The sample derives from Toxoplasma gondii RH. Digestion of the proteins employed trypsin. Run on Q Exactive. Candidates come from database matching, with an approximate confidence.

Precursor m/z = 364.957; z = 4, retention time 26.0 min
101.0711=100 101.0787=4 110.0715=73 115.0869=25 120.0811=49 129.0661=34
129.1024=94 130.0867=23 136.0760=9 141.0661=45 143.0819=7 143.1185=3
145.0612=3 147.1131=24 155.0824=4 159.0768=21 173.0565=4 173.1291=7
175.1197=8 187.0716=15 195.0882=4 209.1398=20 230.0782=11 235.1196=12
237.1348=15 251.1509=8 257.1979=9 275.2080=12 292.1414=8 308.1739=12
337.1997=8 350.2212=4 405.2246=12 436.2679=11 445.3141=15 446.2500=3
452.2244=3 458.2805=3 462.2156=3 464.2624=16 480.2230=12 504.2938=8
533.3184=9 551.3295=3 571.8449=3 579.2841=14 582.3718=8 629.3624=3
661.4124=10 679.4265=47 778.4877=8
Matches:
1. GAADGGLHVPHGIKK	99%
Modifications: none | Chemical formula: C64H105N21O18 | Calculated mass: 1455.7946 Da | Bonds covered: 10 of 14 | Protein: Ribosomal protein L5, putative (BN1205_011140, B9PV52) | Position in protein: 164-178 | Stretches of unproven order: G1-A2, G5-L7, G12-I13
Fragment ions: 147.1131 = y1 +K, 275.2080 = y2 +K, 445.3141 = y4 +GI, 582.3718 = y5 +H, 679.4265 = y6 +P, 778.4877 = y7 +V, 458.2805 = y8^2+ +H, 571.8449 = y11^2+ +GGL, 629.3624 = y12^2+ +D, 129.0661 = b2 +GA, 129.1024 = y1-H2O, 130.0867 = y1-NH3, 257.1979 = y2-H2O, 101.0711 = a2, 115.0869 = internal-AA-CO, 143.0819 = internal-AA, 145.0612 = internal-DG-CO, 159.0768 = internal-AD-CO, 173.0565 = internal-DG, 187.0716 = internal-AD, 195.0882 = internal-HG, 209.1398 = internal-HV-CO, 230.0782 = internal-DGG, 235.1196 = internal-PH, 237.1348 = internal-HV, 251.1509 = internal-LH, 292.1414 = internal-PHG, 308.1739 = internal-GLH, 350.2212 = internal-LHV, 405.2246 = internal-PHGI, 436.2679 = internal-HGIK, 533.3184 = internal-PHGIK, 110.0715 = immonium H